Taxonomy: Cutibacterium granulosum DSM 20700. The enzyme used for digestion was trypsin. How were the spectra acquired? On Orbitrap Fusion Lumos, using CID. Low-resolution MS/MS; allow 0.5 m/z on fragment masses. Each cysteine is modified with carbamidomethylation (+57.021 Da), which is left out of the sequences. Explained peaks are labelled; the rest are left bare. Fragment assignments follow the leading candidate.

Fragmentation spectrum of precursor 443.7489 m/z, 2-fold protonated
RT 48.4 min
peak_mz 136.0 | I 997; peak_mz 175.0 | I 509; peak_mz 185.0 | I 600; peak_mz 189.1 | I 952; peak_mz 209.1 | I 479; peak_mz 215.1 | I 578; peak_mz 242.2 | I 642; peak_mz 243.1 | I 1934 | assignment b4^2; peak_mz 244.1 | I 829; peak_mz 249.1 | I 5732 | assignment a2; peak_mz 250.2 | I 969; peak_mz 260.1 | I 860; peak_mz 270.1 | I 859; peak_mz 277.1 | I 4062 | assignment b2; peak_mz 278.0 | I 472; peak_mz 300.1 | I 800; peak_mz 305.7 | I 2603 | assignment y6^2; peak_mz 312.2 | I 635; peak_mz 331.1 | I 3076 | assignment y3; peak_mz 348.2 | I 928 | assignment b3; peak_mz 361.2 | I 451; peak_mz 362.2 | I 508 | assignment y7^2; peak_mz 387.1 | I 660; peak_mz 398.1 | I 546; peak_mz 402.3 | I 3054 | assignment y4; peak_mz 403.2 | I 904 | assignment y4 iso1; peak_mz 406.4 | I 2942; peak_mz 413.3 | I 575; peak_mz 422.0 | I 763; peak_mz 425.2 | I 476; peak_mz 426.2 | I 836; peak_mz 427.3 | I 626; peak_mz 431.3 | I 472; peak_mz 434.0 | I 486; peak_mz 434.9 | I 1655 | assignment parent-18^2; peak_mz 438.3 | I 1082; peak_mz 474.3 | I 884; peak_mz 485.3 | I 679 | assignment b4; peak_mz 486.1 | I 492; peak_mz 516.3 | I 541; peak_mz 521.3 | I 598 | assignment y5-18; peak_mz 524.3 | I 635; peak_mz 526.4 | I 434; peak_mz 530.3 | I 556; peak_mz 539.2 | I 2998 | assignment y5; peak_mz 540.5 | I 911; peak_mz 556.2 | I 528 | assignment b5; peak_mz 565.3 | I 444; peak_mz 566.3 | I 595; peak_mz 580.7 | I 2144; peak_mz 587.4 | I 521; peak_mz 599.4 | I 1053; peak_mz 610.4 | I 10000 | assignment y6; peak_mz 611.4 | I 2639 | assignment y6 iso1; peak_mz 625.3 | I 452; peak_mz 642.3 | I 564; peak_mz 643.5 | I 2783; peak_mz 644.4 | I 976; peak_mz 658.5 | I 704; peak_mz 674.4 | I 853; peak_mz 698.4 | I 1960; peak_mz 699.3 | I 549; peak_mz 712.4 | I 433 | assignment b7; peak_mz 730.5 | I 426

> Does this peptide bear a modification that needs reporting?
The answer is no.

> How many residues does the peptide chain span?
It has 8 residues.

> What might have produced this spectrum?
- YLAHAGVR (confident, 99%)

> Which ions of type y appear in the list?
y3, y4, y5, y6 and y7.